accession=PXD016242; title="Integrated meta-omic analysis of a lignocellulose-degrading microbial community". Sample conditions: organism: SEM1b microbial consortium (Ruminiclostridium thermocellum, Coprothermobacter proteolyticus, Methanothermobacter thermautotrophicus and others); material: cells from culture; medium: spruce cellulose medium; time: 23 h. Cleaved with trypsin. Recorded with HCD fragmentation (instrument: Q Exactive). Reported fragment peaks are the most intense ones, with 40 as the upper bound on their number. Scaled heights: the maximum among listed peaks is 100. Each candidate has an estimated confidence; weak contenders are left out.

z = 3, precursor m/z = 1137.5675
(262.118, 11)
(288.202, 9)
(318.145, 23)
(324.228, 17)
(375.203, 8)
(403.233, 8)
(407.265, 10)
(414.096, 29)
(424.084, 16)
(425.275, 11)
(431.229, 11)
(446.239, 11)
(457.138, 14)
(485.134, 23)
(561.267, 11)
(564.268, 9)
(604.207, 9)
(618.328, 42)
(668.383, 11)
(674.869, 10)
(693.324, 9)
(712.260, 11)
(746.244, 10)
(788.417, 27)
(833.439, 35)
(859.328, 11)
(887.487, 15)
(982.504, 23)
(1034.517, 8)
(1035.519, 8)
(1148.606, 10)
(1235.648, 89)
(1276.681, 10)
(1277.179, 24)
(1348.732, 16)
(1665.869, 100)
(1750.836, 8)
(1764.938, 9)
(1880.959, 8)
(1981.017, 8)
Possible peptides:
1. FC[Trioxidation]DAFNIPIITFTDVPGYLPGVGQEHSGVIR	40%
2. none of these	60%
Measured neutral mass: 3409.681 Da
Assignments: int FN (262.12), y2 (288.20), int PGY (318.15), int IPI (324.23), int FNI (375.20), b3 (414.10), int PIIT (425.28), int PGYL (431.23), int AFNI (446.24), a4 (457.14), b4 (485.13), y12++ (618.33), y6 (668.38), y13++ (674.87), b6 (746.24), y16++ (833.44), b7 (859.33), y9 (982.50), y12 (1235.65), y24++ (1276.68), y24++ iso1 (1277.18), y13 (1348.73), y16 (1665.87), y17 (1764.94), y19 (1981.02)